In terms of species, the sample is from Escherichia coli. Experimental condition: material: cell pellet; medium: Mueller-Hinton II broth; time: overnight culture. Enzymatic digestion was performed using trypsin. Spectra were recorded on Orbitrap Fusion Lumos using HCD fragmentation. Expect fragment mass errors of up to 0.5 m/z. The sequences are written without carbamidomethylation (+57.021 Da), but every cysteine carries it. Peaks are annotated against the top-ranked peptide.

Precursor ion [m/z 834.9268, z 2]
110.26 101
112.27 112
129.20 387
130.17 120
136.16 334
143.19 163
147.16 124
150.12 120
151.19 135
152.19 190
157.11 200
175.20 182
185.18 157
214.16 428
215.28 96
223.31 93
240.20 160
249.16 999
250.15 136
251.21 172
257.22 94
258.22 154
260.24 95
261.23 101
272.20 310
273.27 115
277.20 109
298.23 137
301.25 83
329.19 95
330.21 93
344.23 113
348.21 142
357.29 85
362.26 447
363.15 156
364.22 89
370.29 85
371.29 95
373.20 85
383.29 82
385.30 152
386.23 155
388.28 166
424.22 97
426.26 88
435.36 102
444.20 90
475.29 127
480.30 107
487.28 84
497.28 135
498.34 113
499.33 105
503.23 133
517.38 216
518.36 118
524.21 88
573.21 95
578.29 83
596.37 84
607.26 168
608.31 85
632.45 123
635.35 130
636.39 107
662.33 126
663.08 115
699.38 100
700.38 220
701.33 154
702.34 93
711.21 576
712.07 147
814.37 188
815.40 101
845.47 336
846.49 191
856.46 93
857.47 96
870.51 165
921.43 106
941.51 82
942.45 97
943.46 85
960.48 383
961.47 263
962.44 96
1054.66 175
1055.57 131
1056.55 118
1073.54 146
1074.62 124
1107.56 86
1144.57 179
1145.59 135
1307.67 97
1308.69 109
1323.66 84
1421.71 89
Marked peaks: y1 = 147.16; y2 = 260.24; y3 = 388.28; y4 = 517.38; y5 = 632.45; y8 = 845.47; y9 = 960.48; y10 = 1073.54; y11 = 1144.57; y12 = 1307.67; y13(2+) = 711.21; b2 = 249.16; b3 = 362.26; b5 = 596.37; y1-H2O = 129.20; y3-H2O = 370.29; y3-NH3 = 371.29; y9-H2O = 942.45; b3-H2O = 344.23; b5-H2O = 578.29; b9-NH3 = 921.43; a4 = 497.28; imm Y = 136.16; b3 13C = 363.15; y8 13C = 846.49; y9 13C = 961.47; y10 13C = 1074.62; y11 13C = 1145.59
Interpretation: TM(ox)LYAIN(deam)GGVDEKLK (prob. 85%)
Modifications: oxidation on M2 and deamidation on N7
Molecular formula: C73H121N17O25S
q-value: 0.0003
Organism: Escherichia coli
Residues whose order the peaks leave open: T1-M2, G8-V10